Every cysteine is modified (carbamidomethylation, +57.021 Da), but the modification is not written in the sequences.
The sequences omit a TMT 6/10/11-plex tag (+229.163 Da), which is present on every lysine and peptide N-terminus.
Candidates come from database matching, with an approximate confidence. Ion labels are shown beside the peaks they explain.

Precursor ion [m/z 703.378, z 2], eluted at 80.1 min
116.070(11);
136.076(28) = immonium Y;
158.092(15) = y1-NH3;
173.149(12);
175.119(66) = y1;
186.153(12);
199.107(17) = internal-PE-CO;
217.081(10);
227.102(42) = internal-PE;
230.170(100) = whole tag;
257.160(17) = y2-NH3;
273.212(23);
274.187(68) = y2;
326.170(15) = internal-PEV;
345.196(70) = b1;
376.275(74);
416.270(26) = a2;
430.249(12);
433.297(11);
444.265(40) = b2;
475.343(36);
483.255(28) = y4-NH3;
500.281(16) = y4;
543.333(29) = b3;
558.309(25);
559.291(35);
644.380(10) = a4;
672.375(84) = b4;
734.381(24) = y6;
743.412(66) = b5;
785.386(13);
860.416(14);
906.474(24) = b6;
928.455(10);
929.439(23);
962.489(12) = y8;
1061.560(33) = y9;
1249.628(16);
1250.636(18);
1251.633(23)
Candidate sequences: {"DVVQ(+0.98)AYPEVR": "confident, 99%"}
PTMs: deamidation on Q4
Matched intensity: 69%
Bonds covered: 8 of 9
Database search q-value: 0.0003
Source protein: ATP-dependent RNA helicase A (DHX9, Q08211)
Residues the ladder does not order: P7-E8

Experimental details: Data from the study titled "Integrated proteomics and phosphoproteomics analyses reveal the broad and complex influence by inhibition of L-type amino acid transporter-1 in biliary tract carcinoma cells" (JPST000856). Material from Homo sapiens was analysed. Sample conditions: strain: HuCCT1; material: biliary tract cancer cells; extract: whole proteome. The protease used was trypsin. The experiment used Q Exactive as its mass spectrometer.